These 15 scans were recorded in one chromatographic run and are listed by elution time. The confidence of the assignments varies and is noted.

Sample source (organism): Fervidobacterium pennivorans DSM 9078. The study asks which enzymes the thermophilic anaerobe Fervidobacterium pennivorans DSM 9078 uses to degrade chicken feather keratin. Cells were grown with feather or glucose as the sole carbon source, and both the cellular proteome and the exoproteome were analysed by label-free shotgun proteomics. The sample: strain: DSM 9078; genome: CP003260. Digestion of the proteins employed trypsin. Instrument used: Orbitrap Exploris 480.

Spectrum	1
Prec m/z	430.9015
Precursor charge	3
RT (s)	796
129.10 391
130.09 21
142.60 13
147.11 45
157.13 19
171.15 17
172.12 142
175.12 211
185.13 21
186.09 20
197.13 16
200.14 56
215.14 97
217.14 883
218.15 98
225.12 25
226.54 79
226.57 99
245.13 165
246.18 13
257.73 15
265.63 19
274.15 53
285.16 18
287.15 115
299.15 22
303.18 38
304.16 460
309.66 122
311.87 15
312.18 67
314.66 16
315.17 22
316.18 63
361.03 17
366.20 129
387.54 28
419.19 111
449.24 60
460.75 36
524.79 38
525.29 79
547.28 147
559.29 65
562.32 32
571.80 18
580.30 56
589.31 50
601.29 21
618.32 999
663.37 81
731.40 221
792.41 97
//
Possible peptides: {"LEGAKETIHHR": "fairly confident, 90%"}
Monoisotopic mass: 1289.6840 Da
Share of listed intensity explained: 15%
Observed mass: 1289.683 Da
Peak labels: [(175.12, "y1"), (215.14, "a2"), (225.12, "y3++"), (312.18, "y2"), (449.24, "y3"), (460.75, "y7++"), (524.79, "y9++"), (562.32, "y4"), (580.30, "y10-H2O++"), (589.31, "y10++"), (663.37, "y5"), (792.41, "y6")]

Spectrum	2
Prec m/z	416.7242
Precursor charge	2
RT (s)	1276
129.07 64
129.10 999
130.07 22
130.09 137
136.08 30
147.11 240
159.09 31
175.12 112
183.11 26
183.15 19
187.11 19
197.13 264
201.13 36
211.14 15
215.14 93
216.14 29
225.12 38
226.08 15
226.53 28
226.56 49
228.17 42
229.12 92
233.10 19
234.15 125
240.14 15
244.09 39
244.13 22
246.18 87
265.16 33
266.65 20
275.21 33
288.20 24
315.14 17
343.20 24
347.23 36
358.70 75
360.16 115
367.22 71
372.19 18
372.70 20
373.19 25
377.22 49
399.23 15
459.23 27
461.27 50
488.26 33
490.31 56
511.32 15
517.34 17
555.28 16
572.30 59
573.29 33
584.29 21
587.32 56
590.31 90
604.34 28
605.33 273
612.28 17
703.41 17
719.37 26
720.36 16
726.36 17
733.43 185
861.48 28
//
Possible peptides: {"EIENLSK": "confident, 99%"}
Monoisotopic mass: 831.4338 Da
Share of listed intensity explained: 44%
Observed mass: 831.434 Da
Peak labels: [(129.10, "y1-H2O"), (130.09, "y1-NH3"), (147.11, "y1"), (215.14, "a2"), (216.14, "y2-H2O"), (225.12, "b2-H2O"), (234.15, "y2"), (343.20, "y6-H2O++"), (347.23, "y3"), (461.27, "y4"), (572.30, "y5-H2O"), (590.31, "y5")]

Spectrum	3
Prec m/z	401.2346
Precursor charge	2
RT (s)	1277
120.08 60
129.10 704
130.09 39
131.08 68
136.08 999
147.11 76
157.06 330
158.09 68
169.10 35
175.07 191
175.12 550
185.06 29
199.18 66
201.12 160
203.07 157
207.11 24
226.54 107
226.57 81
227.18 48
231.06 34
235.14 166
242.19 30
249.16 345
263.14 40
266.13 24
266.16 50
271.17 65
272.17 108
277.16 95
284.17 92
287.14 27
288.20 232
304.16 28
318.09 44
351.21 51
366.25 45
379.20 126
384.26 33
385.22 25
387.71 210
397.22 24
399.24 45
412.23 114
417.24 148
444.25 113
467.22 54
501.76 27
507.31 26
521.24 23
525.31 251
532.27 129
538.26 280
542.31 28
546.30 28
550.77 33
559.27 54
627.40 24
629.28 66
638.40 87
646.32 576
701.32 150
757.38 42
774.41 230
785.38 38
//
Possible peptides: {"YLIGAHK": "fairly confident, 85%", "anything else": "doubtful, 15%"}
Monoisotopic mass: 800.4545 Da
Share of listed intensity explained: 35%
Observed mass: 800.455 Da
Peak labels: [(129.10, "y1-H2O"), (130.09, "y1-NH3"), (136.08, "imm. Y"), (147.11, "y1"), (249.16, "a2"), (266.13, "int GAH"), (266.16, "y2-H2O"), (277.16, "b2"), (284.17, "y2"), (412.23, "y4"), (525.31, "y5"), (638.40, "y6")]

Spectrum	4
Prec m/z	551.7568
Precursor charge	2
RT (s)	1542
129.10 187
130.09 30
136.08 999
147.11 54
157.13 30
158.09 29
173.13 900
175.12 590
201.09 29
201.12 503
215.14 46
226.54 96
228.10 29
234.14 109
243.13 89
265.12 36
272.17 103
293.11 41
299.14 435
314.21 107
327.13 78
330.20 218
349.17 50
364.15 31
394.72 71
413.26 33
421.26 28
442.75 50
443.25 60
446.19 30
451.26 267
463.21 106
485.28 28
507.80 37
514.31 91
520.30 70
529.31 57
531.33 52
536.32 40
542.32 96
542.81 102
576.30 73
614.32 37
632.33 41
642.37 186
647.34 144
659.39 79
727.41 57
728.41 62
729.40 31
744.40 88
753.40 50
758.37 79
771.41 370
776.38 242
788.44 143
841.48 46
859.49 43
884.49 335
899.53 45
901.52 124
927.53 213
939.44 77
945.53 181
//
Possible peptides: {"YYEAINN[Deamidated]SK": "fairly confident, 95%"}
Monoisotopic mass: 1101.4979 Da
Share of listed intensity explained: 31%
Observed mass: 1101.499 Da
Peak labels: [(129.10, "y1-H2O"), (130.09, "y1-NH3"), (136.08, "imm. Y"), (147.11, "y1"), (234.14, "y2"), (299.14, "a2"), (327.13, "b2"), (349.17, "y3"), (364.15, "int YEA"), (446.19, "y4-NH3"), (463.21, "y4"), (576.30, "y5"), (647.34, "y6"), (758.37, "y7-H2O"), (776.38, "y7"), (939.44, "y8")]

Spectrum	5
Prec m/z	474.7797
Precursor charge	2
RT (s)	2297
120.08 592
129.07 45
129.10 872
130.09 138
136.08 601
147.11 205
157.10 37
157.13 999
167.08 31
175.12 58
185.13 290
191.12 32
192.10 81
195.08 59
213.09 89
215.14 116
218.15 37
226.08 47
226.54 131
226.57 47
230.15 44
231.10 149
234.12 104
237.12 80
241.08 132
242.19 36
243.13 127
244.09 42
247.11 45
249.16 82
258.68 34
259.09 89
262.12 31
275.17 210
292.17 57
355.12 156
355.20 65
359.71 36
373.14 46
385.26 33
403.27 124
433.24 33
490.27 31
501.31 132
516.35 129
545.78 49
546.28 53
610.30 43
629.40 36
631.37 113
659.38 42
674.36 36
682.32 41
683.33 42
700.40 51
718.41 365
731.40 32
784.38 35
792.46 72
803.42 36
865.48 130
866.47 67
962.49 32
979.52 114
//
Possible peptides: {"GVYKPEKK": "leaning, 80%", "anything else": "doubtful, 20%"}
Observed mass: 947.545 Da
Peak labels: [(129.10, "a2"), (130.09, "y1-NH3"), (136.08, "imm. Y"), (147.11, "y1"), (157.10, "b2"), (292.17, "a3"), (355.20, "int KPE"), (501.31, "y4"), (629.40, "y5"), (674.36, "b6"), (792.46, "y6")]

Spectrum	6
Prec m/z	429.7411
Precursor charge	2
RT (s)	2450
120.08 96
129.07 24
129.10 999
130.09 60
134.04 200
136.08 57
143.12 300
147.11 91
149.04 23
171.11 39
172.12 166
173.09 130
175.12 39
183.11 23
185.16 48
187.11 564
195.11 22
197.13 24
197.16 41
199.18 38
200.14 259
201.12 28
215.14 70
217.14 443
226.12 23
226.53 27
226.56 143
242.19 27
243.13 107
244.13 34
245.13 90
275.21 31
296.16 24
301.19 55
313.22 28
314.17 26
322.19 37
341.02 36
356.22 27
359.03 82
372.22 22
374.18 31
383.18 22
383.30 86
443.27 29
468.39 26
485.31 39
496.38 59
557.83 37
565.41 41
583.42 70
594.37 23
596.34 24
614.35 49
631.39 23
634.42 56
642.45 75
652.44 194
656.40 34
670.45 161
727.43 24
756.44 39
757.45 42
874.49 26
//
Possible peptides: {"MLEIAKPG": "fairly confident, 90%"}
Monoisotopic mass: 857.4681 Da
Share of listed intensity explained: 16%
Observed mass: 857.468 Da
Peak labels: [(173.09, "y2"), (217.14, "a2"), (245.13, "b2"), (301.19, "y3"), (372.22, "y4"), (374.18, "b3"), (485.31, "y5"), (596.34, "y6-H2O"), (614.35, "y6"), (727.43, "y7")]

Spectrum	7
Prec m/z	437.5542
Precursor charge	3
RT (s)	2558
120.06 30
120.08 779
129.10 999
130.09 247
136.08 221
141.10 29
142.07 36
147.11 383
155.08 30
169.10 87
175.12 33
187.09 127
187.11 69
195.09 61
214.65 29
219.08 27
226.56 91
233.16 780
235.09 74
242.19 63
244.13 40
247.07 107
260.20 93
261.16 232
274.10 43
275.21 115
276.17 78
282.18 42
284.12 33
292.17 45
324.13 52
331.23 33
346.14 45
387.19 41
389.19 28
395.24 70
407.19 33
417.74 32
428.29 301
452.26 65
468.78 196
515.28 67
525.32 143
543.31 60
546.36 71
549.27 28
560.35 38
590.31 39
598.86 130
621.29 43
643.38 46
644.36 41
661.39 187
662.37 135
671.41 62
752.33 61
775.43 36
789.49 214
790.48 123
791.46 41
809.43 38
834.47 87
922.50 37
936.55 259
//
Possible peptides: {"MMDVYKDPALK": "confident, 99%"}
Monoisotopic mass: 1309.6410 Da
Share of listed intensity explained: 36%
Observed mass: 1309.641 Da
Peak labels: [(129.10, "y1-H2O"), (130.09, "y1-NH3"), (136.08, "imm. Y"), (147.11, "y1"), (214.65, "y4++"), (235.09, "a2"), (242.19, "y2-H2O"), (260.20, "y2"), (282.18, "int PAL"), (284.12, "int DPA"), (331.23, "y3"), (346.14, "int MDV"), (407.19, "int YKD"), (417.74, "y7++"), (428.29, "y4"), (543.31, "y5"), (590.31, "y10++"), (671.41, "y6"), (834.47, "y7")]

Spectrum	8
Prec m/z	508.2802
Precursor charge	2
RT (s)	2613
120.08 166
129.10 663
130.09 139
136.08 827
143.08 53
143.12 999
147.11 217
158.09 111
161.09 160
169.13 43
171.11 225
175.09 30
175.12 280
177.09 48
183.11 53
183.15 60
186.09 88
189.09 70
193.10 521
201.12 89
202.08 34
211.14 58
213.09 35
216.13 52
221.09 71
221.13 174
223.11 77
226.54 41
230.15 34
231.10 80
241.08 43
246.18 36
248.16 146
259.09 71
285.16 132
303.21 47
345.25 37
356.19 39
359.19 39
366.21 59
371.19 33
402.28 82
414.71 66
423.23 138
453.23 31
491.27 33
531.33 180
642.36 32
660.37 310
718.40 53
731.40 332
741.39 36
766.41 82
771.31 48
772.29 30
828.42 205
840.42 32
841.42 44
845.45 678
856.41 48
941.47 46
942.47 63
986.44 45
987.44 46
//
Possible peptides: {"GINAEEVKR": "confident, 99%"}
Monoisotopic mass: 1014.5458 Da
Share of listed intensity explained: 47%
Observed mass: 1014.546 Da
Peak labels: [(143.12, "a2"), (158.09, "y1-NH3"), (171.11, "b2"), (175.12, "y1"), (186.09, "int NA"), (231.10, "int EE-CO"), (241.08, "int EE-H2O"), (259.09, "int EE"), (285.16, "b3"), (303.21, "y2"), (356.19, "b4"), (366.21, "y6++"), (402.28, "y3"), (414.71, "y7-NH3++"), (423.23, "y7++"), (531.33, "y4"), (642.36, "y5-H2O"), (660.37, "y5"), (731.40, "y6"), (828.42, "y7-NH3"), (845.45, "y7")]

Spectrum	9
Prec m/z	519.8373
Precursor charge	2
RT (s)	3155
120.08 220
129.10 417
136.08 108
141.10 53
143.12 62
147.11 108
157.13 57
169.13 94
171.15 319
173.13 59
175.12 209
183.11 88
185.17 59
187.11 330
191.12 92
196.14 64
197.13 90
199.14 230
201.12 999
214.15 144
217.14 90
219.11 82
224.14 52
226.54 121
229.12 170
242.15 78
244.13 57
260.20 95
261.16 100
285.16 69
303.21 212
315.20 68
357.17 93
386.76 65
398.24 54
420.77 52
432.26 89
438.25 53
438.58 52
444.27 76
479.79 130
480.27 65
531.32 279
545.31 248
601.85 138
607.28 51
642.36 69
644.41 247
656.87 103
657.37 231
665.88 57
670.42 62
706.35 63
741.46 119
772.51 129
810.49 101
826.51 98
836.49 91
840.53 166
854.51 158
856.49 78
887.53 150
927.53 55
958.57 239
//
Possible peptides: {"VVVANLKPAK": "confident, 99%"}
Monoisotopic mass: 1037.6597 Da
Share of listed intensity explained: 31%
Observed mass: 1037.660 Da
Peak labels: [(129.10, "y1-H2O"), (147.11, "y1"), (171.15, "a2"), (199.14, "b2"), (201.12, "y2-NH3"), (285.16, "int VAN"), (315.20, "y3"), (398.24, "int VANL"), (420.77, "y8++"), (670.42, "y6"), (741.46, "y7"), (840.53, "y8")]

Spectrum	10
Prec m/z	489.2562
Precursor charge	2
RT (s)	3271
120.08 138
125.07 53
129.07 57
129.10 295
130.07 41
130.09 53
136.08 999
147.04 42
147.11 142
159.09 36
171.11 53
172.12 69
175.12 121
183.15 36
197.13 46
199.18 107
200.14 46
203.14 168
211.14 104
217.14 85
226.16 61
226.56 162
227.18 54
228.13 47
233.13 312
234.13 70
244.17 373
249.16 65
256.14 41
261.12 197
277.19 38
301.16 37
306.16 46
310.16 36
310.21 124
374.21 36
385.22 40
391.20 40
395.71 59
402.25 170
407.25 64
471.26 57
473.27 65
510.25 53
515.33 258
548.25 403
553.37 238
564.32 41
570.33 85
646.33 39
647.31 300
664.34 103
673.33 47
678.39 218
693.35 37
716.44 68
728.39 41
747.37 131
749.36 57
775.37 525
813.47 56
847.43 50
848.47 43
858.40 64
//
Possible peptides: {"ERFDVQLA": "fairly confident, 95%"}
Monoisotopic mass: 976.4978 Da
Share of listed intensity explained: 20%
Observed mass: 976.498 Da
Peak labels: [(120.08, "imm. F"), (203.14, "y2"), (548.25, "b4"), (647.31, "b5"), (775.37, "b6")]

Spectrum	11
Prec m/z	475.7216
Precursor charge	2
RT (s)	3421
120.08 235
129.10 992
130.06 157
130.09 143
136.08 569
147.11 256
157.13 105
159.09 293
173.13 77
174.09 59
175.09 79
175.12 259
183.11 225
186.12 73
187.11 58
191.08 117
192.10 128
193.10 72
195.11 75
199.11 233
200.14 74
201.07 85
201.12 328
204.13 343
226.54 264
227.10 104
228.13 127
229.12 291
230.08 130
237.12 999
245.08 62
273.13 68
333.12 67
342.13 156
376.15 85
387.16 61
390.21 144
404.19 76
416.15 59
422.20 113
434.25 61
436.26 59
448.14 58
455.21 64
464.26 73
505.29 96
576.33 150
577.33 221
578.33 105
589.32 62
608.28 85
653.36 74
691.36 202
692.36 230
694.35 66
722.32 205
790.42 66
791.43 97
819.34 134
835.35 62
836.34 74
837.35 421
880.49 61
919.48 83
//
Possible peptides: {"IDNWW[Dioxidation]GK": "tentative, 50%", "IDNW[Dioxidation]WGK": "doubtful, 35%"}
The doubt is over which residue is modified.
Observed mass: 949.429 Da
Peak labels, taking the likeliest candidate: [(129.10, "y1-H2O"), (130.09, "y1-NH3"), (147.11, "y1"), (159.09, "imm. W"), (186.12, "y2-H2O"), (187.11, "y2-NH3"), (201.12, "a2"), (204.13, "y2"), (229.12, "b2"), (404.19, "y3-H2O"), (416.15, "int DNW"), (422.20, "y3"), (608.28, "y4"), (722.32, "y5"), (819.34, "y6-H2O"), (837.35, "y6")]

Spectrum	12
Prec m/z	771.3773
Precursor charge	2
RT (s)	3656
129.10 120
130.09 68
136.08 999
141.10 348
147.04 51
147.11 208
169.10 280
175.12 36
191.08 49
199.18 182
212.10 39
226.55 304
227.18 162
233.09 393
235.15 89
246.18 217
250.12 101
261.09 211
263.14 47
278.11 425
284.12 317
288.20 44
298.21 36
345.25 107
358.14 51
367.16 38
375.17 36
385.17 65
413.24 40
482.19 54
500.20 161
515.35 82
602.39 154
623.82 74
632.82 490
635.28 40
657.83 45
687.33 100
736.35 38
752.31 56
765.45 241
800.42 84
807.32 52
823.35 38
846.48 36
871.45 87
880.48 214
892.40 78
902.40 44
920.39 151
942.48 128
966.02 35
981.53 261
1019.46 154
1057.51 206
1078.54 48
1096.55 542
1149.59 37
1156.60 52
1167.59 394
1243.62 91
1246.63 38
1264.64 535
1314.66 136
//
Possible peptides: {"YNPADTDYSGLVVK": "confident, 99%"}
Monoisotopic mass: 1540.7409 Da
Share of listed intensity explained: 68%
Observed mass: 1540.740 Da
Peak labels: [(129.10, "y1-H2O"), (130.09, "y1-NH3"), (136.08, "imm. Y"), (141.10, "int PA-CO"), (147.11, "y1"), (169.10, "int PA"), (212.10, "int NP"), (246.18, "y2"), (250.12, "a2"), (261.09, "b2-NH3"), (278.11, "b2"), (284.12, "int PAD"), (345.25, "y3"), (358.14, "b3-NH3"), (375.17, "b3"), (385.17, "int PADT"), (500.20, "int PADTD"), (515.35, "y5"), (602.39, "y6"), (623.82, "y12-H2O++"), (632.82, "y12++"), (765.45, "y7"), (880.48, "y8"), (981.53, "y9"), (1078.54, "y10-H2O"), (1096.55, "y10"), (1167.59, "y11"), (1246.63, "y12-H2O"), (1264.64, "y12")]

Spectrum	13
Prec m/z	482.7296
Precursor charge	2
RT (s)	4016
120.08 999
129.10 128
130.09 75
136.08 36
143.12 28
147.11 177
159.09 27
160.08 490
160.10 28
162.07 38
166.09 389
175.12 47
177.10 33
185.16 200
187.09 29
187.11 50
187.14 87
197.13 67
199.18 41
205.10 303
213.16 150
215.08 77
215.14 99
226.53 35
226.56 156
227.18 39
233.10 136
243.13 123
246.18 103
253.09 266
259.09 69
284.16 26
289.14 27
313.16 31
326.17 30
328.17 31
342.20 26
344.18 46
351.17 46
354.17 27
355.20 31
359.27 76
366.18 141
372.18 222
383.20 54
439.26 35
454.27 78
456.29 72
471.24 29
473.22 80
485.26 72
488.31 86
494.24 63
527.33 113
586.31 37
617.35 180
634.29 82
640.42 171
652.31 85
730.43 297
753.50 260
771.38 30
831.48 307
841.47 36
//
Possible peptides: {"DHIQTGFF": "fairly confident, 95%"}
Monoisotopic mass: 963.4450 Da
Share of listed intensity explained: 28%
Observed mass: 963.445 Da
Peak labels: [(120.08, "imm. F"), (166.09, "y1"), (253.09, "b2"), (289.14, "b5-H2O++"), (313.16, "y2"), (366.18, "b3"), (494.24, "b4"), (634.29, "b6-H2O"), (652.31, "b6")]

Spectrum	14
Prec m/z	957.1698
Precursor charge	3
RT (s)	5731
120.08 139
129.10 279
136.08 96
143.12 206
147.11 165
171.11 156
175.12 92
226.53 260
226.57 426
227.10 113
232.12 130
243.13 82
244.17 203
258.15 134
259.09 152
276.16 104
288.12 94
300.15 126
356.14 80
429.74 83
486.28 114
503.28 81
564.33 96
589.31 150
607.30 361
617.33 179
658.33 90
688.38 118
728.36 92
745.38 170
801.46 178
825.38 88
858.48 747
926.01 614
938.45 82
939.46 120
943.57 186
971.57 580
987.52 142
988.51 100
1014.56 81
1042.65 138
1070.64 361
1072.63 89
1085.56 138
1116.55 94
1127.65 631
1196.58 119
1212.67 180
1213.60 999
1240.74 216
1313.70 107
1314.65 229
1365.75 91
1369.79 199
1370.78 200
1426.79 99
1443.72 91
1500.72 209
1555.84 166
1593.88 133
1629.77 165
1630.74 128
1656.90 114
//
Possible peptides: {"LRFGDVIGIVGIEGETPEELQNNIQ[Deamidated]K": "fairly confident, 95%"}
Monoisotopic mass: 2868.4869 Da
Share of listed intensity explained: 73%
Observed mass: 2868.488 Da
Peak labels: [(120.08, "imm. F"), (129.10, "y1-H2O"), (143.12, "int IG-CO"), (147.11, "y1"), (171.11, "int IG"), (227.10, "int PE"), (243.13, "int IE"), (258.15, "y2-H2O"), (259.09, "int EE"), (276.16, "y2"), (288.12, "int GET"), (300.15, "int GIE"), (356.14, "int PEE"), (429.74, "b8++"), (486.28, "b9++"), (503.28, "y4"), (564.33, "b11++"), (589.31, "b5"), (607.30, "y10++"), (617.33, "y5"), (688.38, "b6"), (728.36, "y6-NH3"), (745.38, "y6"), (801.46, "b7"), (858.48, "b8"), (943.57, "a9"), (971.57, "b9"), (987.52, "y8"), (1070.64, "b10"), (1116.55, "y9"), (1127.65, "b11"), (1196.58, "y10-NH3"), (1213.60, "y10"), (1240.74, "b12"), (1314.65, "y11"), (1369.79, "b13"), (1370.78, "b13 M+1"), (1426.79, "b14"), (1443.72, "y12"), (1500.72, "y13"), (1555.84, "b15"), (1629.77, "y14"), (1656.90, "b16")]

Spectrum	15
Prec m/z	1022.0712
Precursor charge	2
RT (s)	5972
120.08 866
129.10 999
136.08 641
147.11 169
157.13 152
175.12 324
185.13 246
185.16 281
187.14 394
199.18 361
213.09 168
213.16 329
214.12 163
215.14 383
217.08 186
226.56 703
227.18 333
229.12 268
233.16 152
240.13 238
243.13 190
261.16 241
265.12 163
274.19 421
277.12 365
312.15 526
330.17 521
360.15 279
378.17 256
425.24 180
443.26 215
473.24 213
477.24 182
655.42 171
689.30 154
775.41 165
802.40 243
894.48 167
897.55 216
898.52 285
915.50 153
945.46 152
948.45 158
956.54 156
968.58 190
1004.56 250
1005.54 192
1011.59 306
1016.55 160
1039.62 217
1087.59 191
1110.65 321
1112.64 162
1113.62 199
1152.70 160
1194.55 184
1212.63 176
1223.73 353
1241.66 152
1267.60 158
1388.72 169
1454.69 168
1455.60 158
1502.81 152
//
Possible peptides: {"LVIDTLFETIAAALEKGE[Dehydrated]K": "doubtful, 30%", "anything else": "leaning, 70%"}
Observed mass: 2042.128 Da
Peak labels: [(120.08, "imm. F"), (129.10, "y1-H2O"), (147.11, "y1"), (185.16, "a2"), (213.16, "b2"), (240.13, "y2-H2O"), (443.26, "y4"), (956.54, "y18-H2O++"), (1011.59, "y10"), (1112.64, "y11"), (1241.66, "y12"), (1388.72, "y13")]